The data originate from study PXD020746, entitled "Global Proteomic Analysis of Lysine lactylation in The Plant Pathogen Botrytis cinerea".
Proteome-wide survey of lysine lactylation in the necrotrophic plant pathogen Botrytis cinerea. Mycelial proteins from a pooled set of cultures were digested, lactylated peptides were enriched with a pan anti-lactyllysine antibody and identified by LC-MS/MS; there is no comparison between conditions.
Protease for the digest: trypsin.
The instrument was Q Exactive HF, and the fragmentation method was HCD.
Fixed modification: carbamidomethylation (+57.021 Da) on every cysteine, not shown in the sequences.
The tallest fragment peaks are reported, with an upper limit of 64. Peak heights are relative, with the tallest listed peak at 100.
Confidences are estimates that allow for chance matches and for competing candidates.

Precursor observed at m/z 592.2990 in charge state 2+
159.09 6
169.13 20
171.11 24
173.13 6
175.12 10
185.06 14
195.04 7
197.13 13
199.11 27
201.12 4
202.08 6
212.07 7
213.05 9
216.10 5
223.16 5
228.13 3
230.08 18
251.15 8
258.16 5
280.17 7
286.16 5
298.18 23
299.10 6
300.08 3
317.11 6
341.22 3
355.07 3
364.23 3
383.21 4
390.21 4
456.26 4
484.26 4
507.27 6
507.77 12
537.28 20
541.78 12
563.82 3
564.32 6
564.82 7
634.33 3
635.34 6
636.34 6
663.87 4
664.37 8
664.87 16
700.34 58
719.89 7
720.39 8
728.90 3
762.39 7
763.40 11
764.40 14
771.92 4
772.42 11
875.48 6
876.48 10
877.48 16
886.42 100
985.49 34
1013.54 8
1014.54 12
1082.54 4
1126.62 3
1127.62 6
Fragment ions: {"imm W": 159.09, "int PV-CO": 169.13, "a2+": 171.11, "y1+": 175.12, "int PV": 197.13, "b2+": 199.11, "int NT": 216.10, "int VW-CO": 258.16, "b3-H2O+": 280.17, "int VW": 286.16, "b3+": 298.18, "int PVW": 383.21, "y3+": 390.21, "a4+": 456.26, "b4+": 484.26, "y4+": 537.28, "y8++": 541.78, "y5+": 700.34, "y6+": 886.42, "y7+": 985.49, "y8+": 1082.54}
Interpretation: TPVWYFNTR
Match confidence: confident
Modifications: none
Molecular formula: C57H78N14O14
Monoisotopic mass: 1182.5822 Da
Mass error: +1.1 ppm
Share of listed intensity explained: 55%